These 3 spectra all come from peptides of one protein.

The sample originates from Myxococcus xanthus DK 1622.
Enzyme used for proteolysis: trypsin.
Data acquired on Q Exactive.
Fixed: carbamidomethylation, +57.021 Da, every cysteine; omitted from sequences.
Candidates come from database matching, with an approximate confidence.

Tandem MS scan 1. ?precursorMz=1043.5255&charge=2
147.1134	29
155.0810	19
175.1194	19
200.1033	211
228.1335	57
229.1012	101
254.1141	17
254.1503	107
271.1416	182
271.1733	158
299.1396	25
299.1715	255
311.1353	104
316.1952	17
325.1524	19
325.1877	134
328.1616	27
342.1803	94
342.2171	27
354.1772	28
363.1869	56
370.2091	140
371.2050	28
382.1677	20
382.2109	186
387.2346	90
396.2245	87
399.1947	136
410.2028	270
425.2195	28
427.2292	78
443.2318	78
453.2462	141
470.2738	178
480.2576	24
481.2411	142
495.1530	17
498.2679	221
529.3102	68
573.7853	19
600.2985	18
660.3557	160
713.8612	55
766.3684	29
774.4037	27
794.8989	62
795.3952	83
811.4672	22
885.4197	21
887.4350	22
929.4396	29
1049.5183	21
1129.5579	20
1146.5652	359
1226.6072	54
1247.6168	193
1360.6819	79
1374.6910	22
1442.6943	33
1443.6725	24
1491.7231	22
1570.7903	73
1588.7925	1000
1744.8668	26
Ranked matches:
* AQAAGVPMITPSSTNPTVTDK	0.99
Ions assigned:
147.1134	29 <y1>
155.0810	19 <none>
175.1194	19 <none>
200.1033	211 <b2>
228.1335	57 <internal-AGV>
229.1012	101 <internal-PM>
254.1141	17 <b3-NH3>
254.1503	107 <internal-GVP>
271.1416	182 <b3>
271.1733	158 <none>
299.1396	25 <none>
299.1715	255 <internal-AAGV>
311.1353	104 <none>
316.1952	17 <none>
325.1524	19 <b4-NH3>
325.1877	134 <internal-AGVP>
328.1616	27 <internal-QAAG>
342.1803	94 <b4>
342.2171	27 <none>
354.1772	28 <none>
363.1869	56 <y3>
370.2091	140 <none>
371.2050	28 <a5>
382.1677	20 <b5-NH3>
382.2109	186 <none>
387.2346	90 <none>
396.2245	87 <none>
399.1947	136 <b5>
410.2028	270 <none>
425.2195	28 <none>
427.2292	78 <none>
443.2318	78 <internal-PMIT>
453.2462	141 <none>
470.2738	178 <a6>
480.2576	24 <b6-H2O>
481.2411	142 <b6-NH3>
495.1530	17 <none>
498.2679	221 <b6>
529.3102	68 <none>
573.7853	19 <y11^2+>
600.2985	18 <none>
660.3557	160 <y6>
713.8612	55 <none>
766.3684	29 <none>
774.4037	27 <y7>
794.8989	62 <y15^2+>
795.3952	83 <y15^2+ isotope>
811.4672	22 <none>
885.4197	21 <none>
887.4350	22 <none>
929.4396	29 <none>
1049.5183	21 <y10>
1129.5579	20 <y11-NH3>
1146.5652	359 <y11>
1226.6072	54 <none>
1247.6168	193 <y12>
1360.6819	79 <y13>
1374.6910	22 <none>
1442.6943	33 <none>
1443.6725	24 <none>
1491.7231	22 <y14>
1570.7903	73 <y15-H2O>
1588.7925	1000 <y15>
1744.8668	26 <y17>

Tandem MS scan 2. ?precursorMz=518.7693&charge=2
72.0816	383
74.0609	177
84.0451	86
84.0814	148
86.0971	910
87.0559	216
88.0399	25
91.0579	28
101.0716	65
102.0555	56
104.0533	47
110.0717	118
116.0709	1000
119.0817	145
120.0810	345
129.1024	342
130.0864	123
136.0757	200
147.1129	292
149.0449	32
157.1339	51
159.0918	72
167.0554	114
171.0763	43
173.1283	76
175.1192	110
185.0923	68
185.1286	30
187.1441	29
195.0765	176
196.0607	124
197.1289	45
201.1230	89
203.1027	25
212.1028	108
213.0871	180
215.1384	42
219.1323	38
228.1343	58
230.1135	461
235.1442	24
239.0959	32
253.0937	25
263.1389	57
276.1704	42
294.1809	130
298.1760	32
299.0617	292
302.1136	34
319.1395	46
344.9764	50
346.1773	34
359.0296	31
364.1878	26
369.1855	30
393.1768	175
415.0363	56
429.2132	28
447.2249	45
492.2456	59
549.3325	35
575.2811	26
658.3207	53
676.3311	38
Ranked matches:
* TQYVTTINP	0.99
Ions assigned:
72.0816	383 <V immonium>
74.0609	177 <a1>
84.0451	86 <Q-NH3 immonium>
84.0814	148 <none>
86.0971	910 <L/I immonium>
87.0559	216 <N immonium>
88.0399	25 <none>
91.0579	28 <none>
101.0716	65 <Q immonium>
102.0555	56 <none>
104.0533	47 <none>
110.0717	118 <none>
116.0709	1000 <y1>
119.0817	145 <none>
120.0810	345 <none>
129.1024	342 <none>
130.0864	123 <none>
136.0757	200 <Y immonium>
147.1129	292 <none>
149.0449	32 <none>
157.1339	51 <none>
159.0918	72 <none>
167.0554	114 <none>
171.0763	43 <none>
173.1283	76 <internal-VT-CO>
175.1192	110 <none>
185.0923	68 <internal-TT-H2O>
185.1286	30 <none>
187.1441	29 <internal-TI-CO>
195.0765	176 <none>
196.0607	124 <none>
197.1289	45 <internal-TI-H2O>
201.1230	89 <internal-VT>
203.1027	25 <internal-TT>
212.1028	108 <b2-H2O>
213.0871	180 <b2-NH3>
215.1384	42 <internal-TI>
219.1323	38 <none>
228.1343	58 <internal-IN>
230.1135	461 <b2>
235.1442	24 <internal-YV-CO>
239.0959	32 <none>
253.0937	25 <none>
263.1389	57 <internal-YV>
276.1704	42 <none>
294.1809	130 <none>
298.1760	32 <none>
299.0617	292 <none>
302.1136	34 <none>
319.1395	46 <none>
344.9764	50 <none>
346.1773	34 <internal-YVT-H2O>
359.0296	31 <none>
364.1878	26 <internal-YVT>
369.1855	30 <none>
393.1768	175 <b3>
415.0363	56 <none>
429.2132	28 <none>
447.2249	45 <none>
492.2456	59 <b4>
549.3325	35 <none>
575.2811	26 <b5-H2O>
658.3207	53 <none>
676.3311	38 <b6-H2O>

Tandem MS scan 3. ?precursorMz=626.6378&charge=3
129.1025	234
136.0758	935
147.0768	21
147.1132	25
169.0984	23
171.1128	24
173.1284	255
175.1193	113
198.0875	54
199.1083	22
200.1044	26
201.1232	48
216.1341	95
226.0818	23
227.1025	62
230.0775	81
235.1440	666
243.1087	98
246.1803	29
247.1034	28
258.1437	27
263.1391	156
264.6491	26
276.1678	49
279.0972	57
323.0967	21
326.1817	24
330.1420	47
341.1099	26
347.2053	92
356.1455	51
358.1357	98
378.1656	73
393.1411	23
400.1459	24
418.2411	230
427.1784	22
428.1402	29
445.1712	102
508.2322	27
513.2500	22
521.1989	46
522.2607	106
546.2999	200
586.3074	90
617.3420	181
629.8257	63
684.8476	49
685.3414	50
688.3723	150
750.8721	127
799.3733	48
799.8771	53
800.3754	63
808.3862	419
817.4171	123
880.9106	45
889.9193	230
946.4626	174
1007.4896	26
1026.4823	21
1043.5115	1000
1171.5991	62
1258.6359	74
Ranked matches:
* VYDNQSKPEEAAQAATR	0.99
Ions assigned:
129.1025	234 <none>
136.0758	935 <Y immonium>
147.0768	21 <none>
147.1132	25 <none>
169.0984	23 <none>
171.1128	24 <none>
173.1284	255 <none>
175.1193	113 <y1>
198.0875	54 <none>
199.1083	22 <internal-PE-CO>
200.1044	26 <internal-AQ>
201.1232	48 <none>
216.1341	95 <internal-SK>
226.0818	23 <none>
227.1025	62 <internal-PE>
230.0775	81 <internal-DN>
235.1440	666 <a2>
243.1087	98 <internal-NQ>
246.1803	29 <none>
247.1034	28 <none>
258.1437	27 <none>
263.1391	156 <b2>
264.6491	26 <y5-H2O^2+>
276.1678	49 <y2>
279.0972	57 <internal-YD>
323.0967	21 <none>
326.1817	24 <none>
330.1420	47 <internal-NQS>
341.1099	26 <none>
347.2053	92 <y3>
356.1455	51 <internal-PEE>
358.1357	98 <internal-DNQ>
378.1656	73 <b3>
393.1411	23 <internal-YDN>
400.1459	24 <none>
418.2411	230 <y4>
427.1784	22 <none>
428.1402	29 <none>
445.1712	102 <internal-DNQS>
508.2322	27 <none>
513.2500	22 <y10-H2O^2+>
521.1989	46 <internal-YDNQ>
522.2607	106 <y10^2+>
546.2999	200 <y5>
586.3074	90 <y11^2+>
617.3420	181 <y6>
629.8257	63 <y12^2+>
684.8476	49 <y13-H2O^2+>
685.3414	50 <y13-NH3^2+>
688.3723	150 <y7>
750.8721	127 <y14^2+>
799.3733	48 <y15-H2O^2+>
799.8771	53 <y15-NH3^2+>
800.3754	63 <y15-NH3^2+ isotope>
808.3862	419 <y15^2+>
817.4171	123 <y8>
880.9106	45 <y16-H2O^2+>
889.9193	230 <y16^2+>
946.4626	174 <y9>
1007.4896	26 <none>
1026.4823	21 <y10-NH3>
1043.5115	1000 <y10>
1171.5991	62 <y11>
1258.6359	74 <y12>

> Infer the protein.
Branched chain amino acid ABC transporter, periplasmic amino acid-binding protein (MXAN_6665, Q1CXU1).

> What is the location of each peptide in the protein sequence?
VYDNQSKPEEAAQAATR (98-114), AQAAGVPMITPSSTNPTVTDK (140-160), TQYVTTINP (393-401).

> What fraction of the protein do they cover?
47/401 residues (12%).